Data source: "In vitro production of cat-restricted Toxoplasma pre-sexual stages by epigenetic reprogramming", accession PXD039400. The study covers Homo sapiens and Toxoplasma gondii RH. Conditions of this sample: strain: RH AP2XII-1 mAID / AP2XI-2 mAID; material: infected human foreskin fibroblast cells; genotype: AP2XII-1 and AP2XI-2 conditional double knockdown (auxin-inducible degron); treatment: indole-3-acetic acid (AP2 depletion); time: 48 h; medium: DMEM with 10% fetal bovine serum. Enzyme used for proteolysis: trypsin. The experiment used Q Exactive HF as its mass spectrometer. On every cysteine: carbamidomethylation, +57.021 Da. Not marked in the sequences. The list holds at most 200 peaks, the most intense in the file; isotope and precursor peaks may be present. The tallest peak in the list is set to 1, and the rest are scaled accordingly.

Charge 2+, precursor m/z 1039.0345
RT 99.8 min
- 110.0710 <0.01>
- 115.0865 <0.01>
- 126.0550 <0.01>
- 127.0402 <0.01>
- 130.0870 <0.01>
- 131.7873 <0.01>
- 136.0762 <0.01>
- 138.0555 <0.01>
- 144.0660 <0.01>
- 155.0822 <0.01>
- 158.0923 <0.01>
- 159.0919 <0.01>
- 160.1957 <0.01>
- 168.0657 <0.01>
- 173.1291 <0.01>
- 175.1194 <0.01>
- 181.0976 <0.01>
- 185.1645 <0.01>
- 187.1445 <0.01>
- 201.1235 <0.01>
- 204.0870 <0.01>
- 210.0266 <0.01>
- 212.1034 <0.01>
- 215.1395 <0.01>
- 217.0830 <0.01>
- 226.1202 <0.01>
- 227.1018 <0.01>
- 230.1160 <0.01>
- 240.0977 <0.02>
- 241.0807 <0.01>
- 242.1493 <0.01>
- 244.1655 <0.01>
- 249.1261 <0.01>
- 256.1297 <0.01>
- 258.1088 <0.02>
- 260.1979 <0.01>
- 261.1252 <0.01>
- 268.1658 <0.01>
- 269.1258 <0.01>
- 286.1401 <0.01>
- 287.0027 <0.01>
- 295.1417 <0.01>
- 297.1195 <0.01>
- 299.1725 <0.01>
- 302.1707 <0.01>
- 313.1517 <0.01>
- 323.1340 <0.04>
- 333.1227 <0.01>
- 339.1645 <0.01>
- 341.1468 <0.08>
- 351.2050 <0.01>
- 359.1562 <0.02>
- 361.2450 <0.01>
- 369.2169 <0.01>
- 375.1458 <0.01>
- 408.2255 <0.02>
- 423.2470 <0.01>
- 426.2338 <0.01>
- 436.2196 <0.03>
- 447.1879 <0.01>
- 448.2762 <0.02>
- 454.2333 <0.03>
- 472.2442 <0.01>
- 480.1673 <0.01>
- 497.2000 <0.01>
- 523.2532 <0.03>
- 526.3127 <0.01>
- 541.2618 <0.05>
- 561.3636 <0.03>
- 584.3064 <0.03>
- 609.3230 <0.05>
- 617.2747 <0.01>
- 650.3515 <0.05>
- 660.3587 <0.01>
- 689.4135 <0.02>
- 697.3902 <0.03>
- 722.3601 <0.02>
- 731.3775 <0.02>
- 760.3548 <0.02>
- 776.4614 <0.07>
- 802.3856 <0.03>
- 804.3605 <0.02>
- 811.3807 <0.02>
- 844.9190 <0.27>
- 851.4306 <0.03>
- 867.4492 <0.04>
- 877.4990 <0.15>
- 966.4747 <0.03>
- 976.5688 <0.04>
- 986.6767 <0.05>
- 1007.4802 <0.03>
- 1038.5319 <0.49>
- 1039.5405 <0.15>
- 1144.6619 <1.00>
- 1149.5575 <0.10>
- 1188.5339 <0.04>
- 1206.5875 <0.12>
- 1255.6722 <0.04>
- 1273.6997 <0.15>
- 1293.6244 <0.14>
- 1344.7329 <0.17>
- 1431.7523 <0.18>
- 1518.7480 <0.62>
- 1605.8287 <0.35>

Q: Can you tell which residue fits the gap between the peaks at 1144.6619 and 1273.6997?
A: Peak-to-peak difference 129.0378; matches glutamate (E), residue mass 129.0426.

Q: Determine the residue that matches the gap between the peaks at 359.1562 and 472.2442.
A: It works out to 113.0880, which fits leucine or isoleucine (L/I) (residue mass 113.0841).

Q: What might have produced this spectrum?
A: EQTLSSSAEPAVTSQISTLK, probability 0.90

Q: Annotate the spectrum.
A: 130.0870 -> y1-NH3 | 173.1291 -> int. LS-CO | 187.1445 -> int. TL-CO | 201.1235 -> int. LS | 215.1395 -> int. TL | 227.1018 -> int. EP | 230.1160 -> a2 | 240.0977 -> b2-H2O | 241.0807 -> b2-NH3 | 242.1493 -> int. QI | 258.1088 -> b2 | 260.1979 -> y2 | 268.1658 -> int. PAV | 302.1707 -> int. TLS | 341.1468 -> b3-H2O | 359.1562 -> b3 | 361.2450 -> y3 | 448.2762 -> y4 | 454.2333 -> b4-H2O | 472.2442 -> b4 | 541.2618 -> b5-H2O | 561.3636 -> y5 | 584.3064 -> int. PAVTSQ | 689.4135 -> y6 | 776.4614 -> y7 | 804.3605 -> b8 | 877.4990 -> y8 | 976.5688 -> y9 | 1144.6619 -> y11 | 1255.6722 -> y12-H2O | 1273.6997 -> y12 | 1344.7329 -> y13 | 1431.7523 -> y14 | 1605.8287 -> y16